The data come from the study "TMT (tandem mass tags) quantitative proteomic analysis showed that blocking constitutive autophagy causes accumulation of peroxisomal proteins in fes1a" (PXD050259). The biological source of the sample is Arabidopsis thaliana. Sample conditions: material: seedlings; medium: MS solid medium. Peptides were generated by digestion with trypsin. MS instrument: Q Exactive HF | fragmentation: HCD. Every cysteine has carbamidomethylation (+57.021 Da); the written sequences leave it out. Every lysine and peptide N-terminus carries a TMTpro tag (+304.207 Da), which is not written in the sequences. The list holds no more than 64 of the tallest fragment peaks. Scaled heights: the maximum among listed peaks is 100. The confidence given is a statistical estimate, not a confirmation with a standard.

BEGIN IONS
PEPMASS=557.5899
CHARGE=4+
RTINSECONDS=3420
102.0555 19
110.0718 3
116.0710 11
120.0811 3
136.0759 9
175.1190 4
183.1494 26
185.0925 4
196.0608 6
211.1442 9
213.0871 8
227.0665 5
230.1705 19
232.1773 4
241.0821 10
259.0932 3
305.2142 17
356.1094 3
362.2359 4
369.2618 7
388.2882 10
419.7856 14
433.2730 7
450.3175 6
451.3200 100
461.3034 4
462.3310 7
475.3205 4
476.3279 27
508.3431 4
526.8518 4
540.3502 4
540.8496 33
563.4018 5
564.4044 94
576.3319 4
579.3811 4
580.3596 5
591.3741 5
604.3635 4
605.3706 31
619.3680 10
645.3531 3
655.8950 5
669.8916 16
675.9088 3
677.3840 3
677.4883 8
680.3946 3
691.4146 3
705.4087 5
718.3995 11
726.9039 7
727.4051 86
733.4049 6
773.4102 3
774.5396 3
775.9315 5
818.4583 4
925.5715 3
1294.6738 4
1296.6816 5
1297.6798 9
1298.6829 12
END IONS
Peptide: KTLEEEDPIIK
Est. probability: 99%
Competing matches: none found
Precursor error: +0.5 ppm
Matched intensity: 69%
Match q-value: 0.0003
Neutral mass: 2226.330 Da
Residues whose order the peaks leave open: none
Peak labels: Imm-E = 102.0555 | internal-PI-CO = 183.1494 | internal-DP-CO = 185.0925 | internal-PI = 211.1442 | internal-DP = 213.0871 | internal-EE-H2O = 241.0821 | internal-EE = 259.0932 | intact tag = 305.2142 | b_1(2+) = 369.2618 | b_2(2+) = 419.7856 | y_1 = 451.3200 | b_3(2+) = 476.3279 | b_4(2+) = 540.8496 | y_2 = 564.4044 | b_5(2+) = 605.3706 | b_6(2+) = 669.8916 | y_3 = 677.4883 | b_7-H2O(2+) = 718.3995 | b_7(2+) = 727.4051 | y_4 = 774.5396 | b_8(2+) = 775.9315